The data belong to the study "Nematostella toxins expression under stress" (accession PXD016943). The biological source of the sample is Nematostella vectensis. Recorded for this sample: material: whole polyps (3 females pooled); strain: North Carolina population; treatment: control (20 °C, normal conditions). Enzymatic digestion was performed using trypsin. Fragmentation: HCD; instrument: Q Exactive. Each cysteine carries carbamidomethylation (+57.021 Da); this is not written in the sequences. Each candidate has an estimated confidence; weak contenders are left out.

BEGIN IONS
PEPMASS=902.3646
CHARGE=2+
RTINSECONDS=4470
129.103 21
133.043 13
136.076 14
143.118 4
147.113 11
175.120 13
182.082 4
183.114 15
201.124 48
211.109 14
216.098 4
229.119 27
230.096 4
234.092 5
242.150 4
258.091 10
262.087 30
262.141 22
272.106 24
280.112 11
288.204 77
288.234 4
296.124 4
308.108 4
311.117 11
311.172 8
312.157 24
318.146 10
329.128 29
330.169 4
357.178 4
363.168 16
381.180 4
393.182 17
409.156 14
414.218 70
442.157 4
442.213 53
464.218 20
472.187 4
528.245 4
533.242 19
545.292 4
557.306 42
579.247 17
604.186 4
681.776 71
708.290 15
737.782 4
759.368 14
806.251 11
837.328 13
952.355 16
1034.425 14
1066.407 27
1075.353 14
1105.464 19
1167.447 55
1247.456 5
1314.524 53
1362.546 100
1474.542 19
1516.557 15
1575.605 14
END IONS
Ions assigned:
147.113 → y1
262.141 → y2
393.182 → y3
464.218 → y4
579.247 → y5
708.290 → y6
837.328 → y7
952.355 → y8
1066.407 → y9
1167.447 → y10
1314.524 → y11
1474.542 → y12
737.782 → y12^2
1575.605 → y13
229.119 → b2
330.169 → b3
129.103 → y1-H2O
211.109 → b2-H2O
312.157 → b3-H2O
472.187 → b4-H2O
201.124 → a2
363.168 → int(FTN)
409.156 → int(TCF)
133.043 → imm C(cam)
Proposed peptide: EVTCFTNDEEDAMDK
Posterior probability: 99%
Modifications: only the fixed ones
Molecular formula: C72H110N18O32S2
Calculated monoisotopic mass: 1802.6975 Da
Matched intensity: 39%
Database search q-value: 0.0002
From protein: Uncharacterized protein (NEMVEDRAFT_v1g223602, A7T811)
Protein positions: 73-87
Taxon: Nematostella vectensis
Stretches of unproven order: E1-V2